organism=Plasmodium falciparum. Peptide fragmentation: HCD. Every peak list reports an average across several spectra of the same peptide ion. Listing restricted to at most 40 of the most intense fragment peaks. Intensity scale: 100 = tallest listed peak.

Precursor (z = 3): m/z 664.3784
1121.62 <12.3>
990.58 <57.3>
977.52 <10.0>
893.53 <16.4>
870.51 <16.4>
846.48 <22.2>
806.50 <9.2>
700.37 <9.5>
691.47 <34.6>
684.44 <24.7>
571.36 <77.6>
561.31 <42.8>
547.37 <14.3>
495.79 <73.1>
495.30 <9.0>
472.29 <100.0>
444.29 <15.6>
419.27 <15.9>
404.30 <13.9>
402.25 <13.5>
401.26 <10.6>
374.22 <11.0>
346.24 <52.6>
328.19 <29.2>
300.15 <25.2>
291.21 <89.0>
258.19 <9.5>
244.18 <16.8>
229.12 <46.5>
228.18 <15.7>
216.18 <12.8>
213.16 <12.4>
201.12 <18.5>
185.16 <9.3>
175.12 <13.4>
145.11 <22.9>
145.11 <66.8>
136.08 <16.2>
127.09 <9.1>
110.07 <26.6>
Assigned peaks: 291.21 y1, 419.27 y2, 691.47 y3, 346.24 y3^2, 806.50 y4, 893.53 y5, 990.58 y6, 495.79 y6^2, 1121.62 y7, 561.31 y7^2, 244.18 b1, 472.29 b3, 571.36 b4, 684.44 b5, 870.51 b7, 401.26 y2-H2O, 402.25 y2-NH3, 216.18 a1, 444.29 a3, 185.16 internal-VL-CO, 201.12 internal-EV-CO, 213.16 internal-VL, 229.12 internal-EV, 300.15 internal-LAD, 328.19 internal-EVV, 700.37 internal-PSDK(+144.10)Q, 145.11 whole tag
Suggested sequence: (+144.10)-VEVVLADMPSDK(+144.10)QK(+144.10), 99%
Elemental formula: C79[13C]9H151N20[15N]3O26S
Monoisotopic mass: 1990.1134 Da
Matched intensity: 82%
Residues the ladder does not order: E2-V3, A6-D7